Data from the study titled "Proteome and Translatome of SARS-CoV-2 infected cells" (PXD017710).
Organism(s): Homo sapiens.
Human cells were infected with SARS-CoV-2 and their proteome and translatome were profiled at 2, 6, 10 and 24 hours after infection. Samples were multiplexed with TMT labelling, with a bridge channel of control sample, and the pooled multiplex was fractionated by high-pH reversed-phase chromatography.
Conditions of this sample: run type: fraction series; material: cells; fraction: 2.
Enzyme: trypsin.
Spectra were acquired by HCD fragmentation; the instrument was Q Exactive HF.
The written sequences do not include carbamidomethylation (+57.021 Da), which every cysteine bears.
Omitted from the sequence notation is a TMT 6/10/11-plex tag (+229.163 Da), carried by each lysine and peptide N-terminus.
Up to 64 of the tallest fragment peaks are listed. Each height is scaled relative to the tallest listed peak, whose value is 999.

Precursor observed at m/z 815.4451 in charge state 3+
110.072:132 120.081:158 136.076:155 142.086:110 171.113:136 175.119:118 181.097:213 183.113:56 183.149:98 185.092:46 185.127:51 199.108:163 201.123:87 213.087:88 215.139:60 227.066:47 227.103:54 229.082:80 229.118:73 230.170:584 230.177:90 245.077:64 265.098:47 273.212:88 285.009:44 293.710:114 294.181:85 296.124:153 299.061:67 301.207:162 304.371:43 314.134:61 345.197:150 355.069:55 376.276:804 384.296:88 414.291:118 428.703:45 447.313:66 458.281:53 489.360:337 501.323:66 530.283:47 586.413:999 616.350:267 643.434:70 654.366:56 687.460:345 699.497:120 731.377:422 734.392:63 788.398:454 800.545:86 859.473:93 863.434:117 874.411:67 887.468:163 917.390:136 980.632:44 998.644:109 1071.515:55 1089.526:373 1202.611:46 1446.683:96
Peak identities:
376.276,y1
489.360,y2
586.413,y3
293.710,y3^2
687.460,y4
800.545,y5
998.644,y7
301.207,b1
414.291,b2
501.323,b3
616.350,b4
731.377,b5
788.398,b6
887.468,b7
1089.526,b9
1202.611,b10
1446.683,b12
980.632,y7-18
1071.515,b9-18
273.212,a1
859.473,a7
171.113,internal-PT-28
181.097,internal-PT-18
183.113,internal-LS-18
185.092,internal-DP-28
199.108,internal-PT
201.123,internal-LS
213.087,internal-DP
215.139,internal-TL
227.066,internal-ED-18
229.118,internal-DL
245.077,internal-ED
296.124,internal-DPT-18
314.134,internal-DPT
230.170,tag ion
Proposed sequence: ALSDDGVSDLEDPTLTPLK
Conf.: secure
PTMs: only the fixed ones; Theoretical neutral mass: 2443.3099 Da; Intensity explained: 74%; Backbone bonds with an ion: 15 of 18; Precursor neutral mass: 2443.313 Da